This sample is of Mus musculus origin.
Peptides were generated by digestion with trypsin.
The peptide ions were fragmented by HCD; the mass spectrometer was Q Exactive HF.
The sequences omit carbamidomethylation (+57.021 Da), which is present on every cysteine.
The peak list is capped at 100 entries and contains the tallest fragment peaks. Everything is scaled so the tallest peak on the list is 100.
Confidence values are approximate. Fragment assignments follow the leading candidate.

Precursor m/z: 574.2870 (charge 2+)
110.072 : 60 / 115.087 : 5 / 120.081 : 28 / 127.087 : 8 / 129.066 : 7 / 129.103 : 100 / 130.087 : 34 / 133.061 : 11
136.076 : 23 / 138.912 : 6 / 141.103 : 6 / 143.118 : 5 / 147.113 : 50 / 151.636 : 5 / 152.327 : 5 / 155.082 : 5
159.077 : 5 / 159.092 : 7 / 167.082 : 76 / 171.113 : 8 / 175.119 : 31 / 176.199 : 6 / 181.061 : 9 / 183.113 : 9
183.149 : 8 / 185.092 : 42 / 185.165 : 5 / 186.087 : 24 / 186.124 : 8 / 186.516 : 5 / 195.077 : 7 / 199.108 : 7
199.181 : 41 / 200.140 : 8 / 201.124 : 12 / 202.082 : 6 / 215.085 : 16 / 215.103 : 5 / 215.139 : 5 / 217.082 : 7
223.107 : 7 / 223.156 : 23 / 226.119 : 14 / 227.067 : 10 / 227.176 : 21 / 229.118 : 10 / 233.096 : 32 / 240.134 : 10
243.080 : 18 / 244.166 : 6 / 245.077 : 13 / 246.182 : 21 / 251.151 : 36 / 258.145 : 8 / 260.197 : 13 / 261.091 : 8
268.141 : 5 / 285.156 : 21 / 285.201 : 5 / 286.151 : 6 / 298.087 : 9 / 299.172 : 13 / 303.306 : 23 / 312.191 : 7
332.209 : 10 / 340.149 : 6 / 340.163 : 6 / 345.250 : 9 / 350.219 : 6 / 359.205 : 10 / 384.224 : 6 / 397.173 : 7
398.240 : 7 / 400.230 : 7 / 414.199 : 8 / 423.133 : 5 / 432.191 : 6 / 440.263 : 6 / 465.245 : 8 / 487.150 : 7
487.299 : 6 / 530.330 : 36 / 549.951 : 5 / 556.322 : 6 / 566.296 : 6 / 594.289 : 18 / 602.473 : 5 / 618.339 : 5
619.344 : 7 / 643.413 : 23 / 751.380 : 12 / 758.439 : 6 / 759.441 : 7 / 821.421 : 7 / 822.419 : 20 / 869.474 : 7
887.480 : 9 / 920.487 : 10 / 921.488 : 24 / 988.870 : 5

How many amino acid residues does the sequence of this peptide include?
Residue count: 10.

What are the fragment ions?
* 147.113 = y1 +K
* 246.182 = y2 +V
* 345.250 = y3 +V
* 530.330 = y5 +GQ
* 643.413 = y6 +L
* 758.439 = y7 +D
* 887.480 = y8 +E
* 261.091 = b2 +EM
* 129.103 = y1-H2O
* 130.087 = y1-NH3
* 869.474 = y8-H2O
* 243.080 = b2-H2O
* 487.150 = b4-H2O
* 233.096 = a2

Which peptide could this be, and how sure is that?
{"EMEDLGQVVK": "confident"}